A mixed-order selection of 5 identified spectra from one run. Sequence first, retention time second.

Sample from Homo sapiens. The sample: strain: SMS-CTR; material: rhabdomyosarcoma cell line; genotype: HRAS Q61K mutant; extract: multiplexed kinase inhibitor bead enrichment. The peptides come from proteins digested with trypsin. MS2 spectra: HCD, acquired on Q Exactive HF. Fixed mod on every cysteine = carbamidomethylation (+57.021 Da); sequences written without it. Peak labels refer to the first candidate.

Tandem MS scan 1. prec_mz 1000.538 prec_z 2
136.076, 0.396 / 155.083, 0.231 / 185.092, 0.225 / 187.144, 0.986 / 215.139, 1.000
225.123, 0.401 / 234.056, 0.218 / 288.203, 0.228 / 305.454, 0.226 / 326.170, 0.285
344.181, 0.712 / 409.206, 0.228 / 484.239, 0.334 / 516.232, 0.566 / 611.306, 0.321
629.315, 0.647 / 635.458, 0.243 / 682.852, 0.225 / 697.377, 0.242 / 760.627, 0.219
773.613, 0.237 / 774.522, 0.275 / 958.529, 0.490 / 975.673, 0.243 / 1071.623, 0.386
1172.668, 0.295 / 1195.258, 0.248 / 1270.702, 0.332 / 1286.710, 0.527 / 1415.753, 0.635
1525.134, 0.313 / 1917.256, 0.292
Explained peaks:
* 288.203 = y2
* 958.529 = y8
* 1071.623 = y9
* 1172.668 = y10
* 1286.710 = y11
* 1415.753 = y12
* 215.139 = b2
* 344.181 = b3
* 326.170 = b3-H2O
* 187.144 = a2
Top candidate: TIEIQENTLNSNLLEIR (0.99)
RT (min): 94.4

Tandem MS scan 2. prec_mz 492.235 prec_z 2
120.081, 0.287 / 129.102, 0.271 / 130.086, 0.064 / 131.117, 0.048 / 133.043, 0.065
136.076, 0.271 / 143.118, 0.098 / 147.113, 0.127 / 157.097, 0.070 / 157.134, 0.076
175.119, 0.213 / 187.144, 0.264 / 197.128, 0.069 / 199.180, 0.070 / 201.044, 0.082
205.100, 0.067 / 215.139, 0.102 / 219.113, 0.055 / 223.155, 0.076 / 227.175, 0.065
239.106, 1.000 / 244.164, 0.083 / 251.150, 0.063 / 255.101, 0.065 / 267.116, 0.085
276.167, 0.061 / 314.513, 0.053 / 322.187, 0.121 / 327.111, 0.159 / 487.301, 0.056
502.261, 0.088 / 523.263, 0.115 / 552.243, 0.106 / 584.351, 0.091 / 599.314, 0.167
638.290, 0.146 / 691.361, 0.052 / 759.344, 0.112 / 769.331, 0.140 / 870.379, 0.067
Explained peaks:
* 175.119 = y1
* 523.263 = y4
* 638.290 = y5
* 769.331 = y6
* 870.379 = y7
* 215.139 = b2
* 197.128 = b2-H2O
* 187.144 = a2
* 136.076 = imm Y
Top candidate: LTMDYQGR (0.99)
RT (min): 26.0

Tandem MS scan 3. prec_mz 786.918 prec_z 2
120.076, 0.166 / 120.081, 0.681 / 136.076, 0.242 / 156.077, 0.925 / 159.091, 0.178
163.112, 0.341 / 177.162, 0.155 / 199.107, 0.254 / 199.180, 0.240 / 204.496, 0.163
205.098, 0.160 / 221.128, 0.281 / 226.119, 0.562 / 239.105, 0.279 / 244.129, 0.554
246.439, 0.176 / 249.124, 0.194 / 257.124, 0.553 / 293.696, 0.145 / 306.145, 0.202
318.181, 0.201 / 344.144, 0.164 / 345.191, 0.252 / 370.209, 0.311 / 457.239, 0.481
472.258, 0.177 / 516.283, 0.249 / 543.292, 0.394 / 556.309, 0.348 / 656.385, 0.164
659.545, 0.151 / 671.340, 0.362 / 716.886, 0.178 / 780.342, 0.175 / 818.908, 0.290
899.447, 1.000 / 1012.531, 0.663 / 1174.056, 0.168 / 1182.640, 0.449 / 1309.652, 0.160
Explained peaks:
* 156.077 = y1
* 257.124 = y2
* 370.209 = y3
* 457.239 = y4
* 556.309 = y5
* 671.340 = y6
* 899.447 = y8
* 1012.531 = y9
* 1182.640 = y11
* 244.129 = b3
* 226.119 = b3-H2O
* 543.292 = b6-H2O
* 205.098 = int(FG)
* 221.128 = int(TF-CO)
* 249.124 = int(TF)
* 306.145 = int(TFG)
* 318.181 = int(FGL)
* 344.144 = int(LDD)
* 120.081 = imm F
Top candidate: AATFGLILDDVSLTH (0.99)
RT (min): 113.6

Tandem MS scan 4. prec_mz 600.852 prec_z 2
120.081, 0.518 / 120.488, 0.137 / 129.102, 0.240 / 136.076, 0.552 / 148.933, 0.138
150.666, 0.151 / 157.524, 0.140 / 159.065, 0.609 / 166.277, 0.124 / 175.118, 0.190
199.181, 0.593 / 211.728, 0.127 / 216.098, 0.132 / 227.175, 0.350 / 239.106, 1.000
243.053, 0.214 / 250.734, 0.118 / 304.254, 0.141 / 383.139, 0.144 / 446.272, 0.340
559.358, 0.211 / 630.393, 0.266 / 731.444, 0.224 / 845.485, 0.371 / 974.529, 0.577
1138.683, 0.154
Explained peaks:
* 175.118 = y1
* 446.272 = y4
* 559.358 = y5
* 630.393 = y6
* 731.444 = y7
* 845.485 = y8
* 974.529 = y9
* 227.175 = b2
* 199.181 = a2
* 216.098 = int(NT)
Top candidate: LLENTAITIGR (0.99)
RT (min): 50.2

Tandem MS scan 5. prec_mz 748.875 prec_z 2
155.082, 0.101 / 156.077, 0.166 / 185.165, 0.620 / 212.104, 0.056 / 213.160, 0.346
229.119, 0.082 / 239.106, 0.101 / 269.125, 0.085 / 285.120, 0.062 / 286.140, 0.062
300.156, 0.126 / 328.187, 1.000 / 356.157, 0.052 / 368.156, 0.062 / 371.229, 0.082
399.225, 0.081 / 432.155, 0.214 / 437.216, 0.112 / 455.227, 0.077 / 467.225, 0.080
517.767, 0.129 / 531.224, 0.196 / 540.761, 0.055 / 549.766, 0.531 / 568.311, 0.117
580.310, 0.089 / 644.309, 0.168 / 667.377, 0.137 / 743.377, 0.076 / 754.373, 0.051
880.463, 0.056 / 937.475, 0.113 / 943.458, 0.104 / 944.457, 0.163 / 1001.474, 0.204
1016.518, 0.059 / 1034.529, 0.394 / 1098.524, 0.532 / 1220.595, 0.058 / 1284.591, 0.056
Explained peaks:
* 156.077 = y1
* 285.120 = y2
* 432.155 = y3
* 531.224 = y4
* 644.309 = y5
* 743.377 = y6
* 944.457 = y9
* 1001.474 = y10
* 1098.524 = y11
* 549.766 = y11^2
* 1284.591 = y13
* 213.160 = b2
* 328.187 = b3
* 399.225 = b4
* 754.373 = b9
* 368.156 = y3-CH4SO
* 467.225 = y4-CH4SO
* 580.310 = y5-CH4SO
* 937.475 = y10-CH4SO
* 1034.529 = y11-CH4SO
* 517.767 = y11-CH4SO^2
* 540.761 = y11-H2O^2
* 1220.595 = y13-CH4SO
* 185.165 = a2
* 371.229 = a4
* 155.082 = int(PG)
* 212.104 = int(PGG)
* 229.119 = int(LD)
* 269.125 = int(PGGG)
* 300.156 = int(LDA)
* 356.157 = int(PGGGS)
* 455.227 = int(PGGGSV)
Top candidate: VLDAPGGGSVLVM(ox)EH (0.99)
RT (min): 49.3